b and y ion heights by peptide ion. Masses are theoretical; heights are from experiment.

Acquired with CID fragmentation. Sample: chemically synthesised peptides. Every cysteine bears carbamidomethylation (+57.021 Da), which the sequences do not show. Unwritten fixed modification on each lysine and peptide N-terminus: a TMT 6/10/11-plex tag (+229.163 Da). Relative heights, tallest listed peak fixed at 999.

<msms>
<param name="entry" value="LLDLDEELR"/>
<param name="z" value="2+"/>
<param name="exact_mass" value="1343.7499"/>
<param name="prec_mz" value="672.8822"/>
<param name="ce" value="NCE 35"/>
<productMz>288.203 343.254 417.246 456.338 501.759 546.288 571.365 661.315 684.449 774.399 799.476 889.426 928.519 1002.510 1057.562 1170.646</productMz>
<abundance>579 190 160 100 10 859 999 40 80 809 949 130 220 190 679 120</abundance>
<ann>"y2" "b1" "y3" "b2" "y8++" "y4" "b3" "y5" "b4" "y6" "b5" "y7" "b6" "y8" "b7" "b8"</ann>
</msms>

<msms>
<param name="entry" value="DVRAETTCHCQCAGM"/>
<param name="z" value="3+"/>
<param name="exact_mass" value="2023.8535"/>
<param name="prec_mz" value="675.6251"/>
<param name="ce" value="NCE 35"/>
<productMz>345.197 400.727 438.148 451.251 501.775 562.691 566.206 581.790 613.214 650.319 726.237 730.335 794.364 840.839 863.296 874.379 901.494 909.898 938.409 1023.326</productMz>
<abundance>469 82 102 41 61 41 61 326 41 999 122 428 897 612 82 82 41 82 102 20</abundance>
<ann>"b1" "b5++" "y4" "b6++" "b7++" "y9++" "y5" "b8++" "y10++" "b9++" "y6" "b10++" "b11++" "y14++" "y7" "b12++" "b6" "b13++" "b14++" "y8"</ann>
</msms>

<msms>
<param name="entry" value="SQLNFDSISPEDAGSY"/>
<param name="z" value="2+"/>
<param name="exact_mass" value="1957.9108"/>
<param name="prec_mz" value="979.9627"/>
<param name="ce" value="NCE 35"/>
<productMz>445.261 512.199 558.345 672.388 738.294 819.456 825.326 934.483 938.410 1021.515 1025.442 1134.599 1140.469 1221.631 1287.538 1401.580 1447.727 1562.754 1633.791</productMz>
<abundance>10 10 40 40 330 70 809 80 30 40 40 999 30 450 20 20 30 30 30</abundance>
<ann>"b2" "y5" "b3" "b4" "y7" "b5" "y8" "b6" "y9" "b7" "y10" "b8" "y11" "b9" "y12" "y13" "b11" "b12" "b13"</ann>
</msms>

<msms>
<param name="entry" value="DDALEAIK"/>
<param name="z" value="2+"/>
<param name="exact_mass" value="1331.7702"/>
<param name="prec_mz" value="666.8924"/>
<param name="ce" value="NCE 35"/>
<productMz>345.197 376.276 460.224 489.360 531.261 560.397 644.345 689.440 773.388 802.524 844.425 873.561 957.509 988.588</productMz>
<abundance>220 609 999 310 310 679 440 340 639 250 450 879 380 260</abundance>
<ann>"b1" "y1" "b2" "y2" "b3" "y3" "b4" "y4" "b5" "y5" "b6" "y6" "b7" "y7"</ann>
</msms>

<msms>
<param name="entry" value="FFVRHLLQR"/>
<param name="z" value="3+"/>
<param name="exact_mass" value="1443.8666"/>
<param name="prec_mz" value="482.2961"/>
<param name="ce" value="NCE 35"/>
<productMz>175.119 303.178 333.706 377.239 390.242 411.756 416.262 458.771 461.291 515.313 524.307 529.346 534.825 571.855 623.375 635.885 666.405 779.477</productMz>
<abundance>150 40 150 70 599 20 200 130 170 180 170 230 60 340 180 999 500 30</abundance>
<ann>"y1" "y2" "y5++" "b1" "b4++" "y6++" "y3" "b5++" "y7++" "b6++" "b2" "y4" "y8++" "b7++" "b3" "b8++" "y5" "b4"</ann>
</msms>

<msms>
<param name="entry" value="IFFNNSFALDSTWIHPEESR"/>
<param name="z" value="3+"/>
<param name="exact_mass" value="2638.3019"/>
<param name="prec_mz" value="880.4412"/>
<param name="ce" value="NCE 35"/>
<productMz>262.151 343.254 377.678 391.194 434.220 490.323 520.236 527.259 577.783 617.289 621.299 637.391 678.813 735.355 751.434 754.348 770.873 844.407 865.477 867.432 887.923 952.509 1012.017 1053.511 1060.544 1075.500 1099.577 1125.065 1149.035 1154.559 1170.615 1189.586 1233.102 1241.591 1283.699 1356.618 1398.725 1469.702 1485.758 1540.739 1586.805 1772.885 1885.969 1888.882</productMz>
<abundance>50 60 110 70 30 100 30 80 80 999 180 110 30 70 100 899 80 50 150 280 20 190 629 260 20 50 170 90 80 90 260 260 30 190 80 120 180 50 30 30 50 20 70 20</abundance>
<ann>"y2" "b1" "y6++" "y3" "y7++" "b2" "y4" "y8++" "y9++" "y5" "y10++" "b3" "y11++" "y12++" "b4" "y6" "y13++" "y14++" "b5" "y7" "y15++" "b6" "b15++" "y8" "b16++" "y18++" "b7" "b17++" "y19++" "y9" "b8" "b18++" "b19++" "y10" "b9" "y11" "b10" "y12" "b11" "y13" "b12" "b13" "b14" "y16"</ann>
</msms>